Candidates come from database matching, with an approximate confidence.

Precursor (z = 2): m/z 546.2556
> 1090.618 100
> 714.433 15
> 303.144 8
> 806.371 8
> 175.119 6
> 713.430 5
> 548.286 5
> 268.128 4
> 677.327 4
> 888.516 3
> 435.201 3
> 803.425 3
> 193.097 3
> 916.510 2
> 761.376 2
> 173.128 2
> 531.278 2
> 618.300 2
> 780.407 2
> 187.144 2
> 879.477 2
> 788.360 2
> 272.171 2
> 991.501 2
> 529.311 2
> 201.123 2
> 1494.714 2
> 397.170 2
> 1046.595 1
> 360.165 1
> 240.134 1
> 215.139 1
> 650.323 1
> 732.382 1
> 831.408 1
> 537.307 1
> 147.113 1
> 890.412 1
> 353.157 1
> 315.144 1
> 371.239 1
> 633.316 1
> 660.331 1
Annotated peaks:
- 175.119: y1 +R
- 435.201: y3 +ME
- 548.286: y4 +L
- 677.327: y5 +E
- 806.371: y6 +E
- 268.128: b2-H2O
- 397.170: b3-H2O
Suggested sequence: EK[Formyl]EELMER
Certainty: moderate, 80%
Lower-ranked matches: [Formyl]-EKEELMER - very low, 5%
The peaks do not settle the modification site.
Neutral mass: 1090.497 Da

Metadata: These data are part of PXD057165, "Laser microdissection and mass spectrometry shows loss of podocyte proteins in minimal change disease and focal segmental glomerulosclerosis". The sample material stems from Homo sapiens. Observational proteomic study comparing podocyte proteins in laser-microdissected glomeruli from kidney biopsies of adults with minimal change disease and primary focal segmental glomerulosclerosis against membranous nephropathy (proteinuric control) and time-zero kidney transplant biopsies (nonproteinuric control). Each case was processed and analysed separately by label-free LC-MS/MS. The sample: material: kidney glomeruli (laser-microdissected, FFPE biopsy); clinical group: membranous nephropathy. The enzyme used for digestion was trypsin. MS instrument: Q Exactive.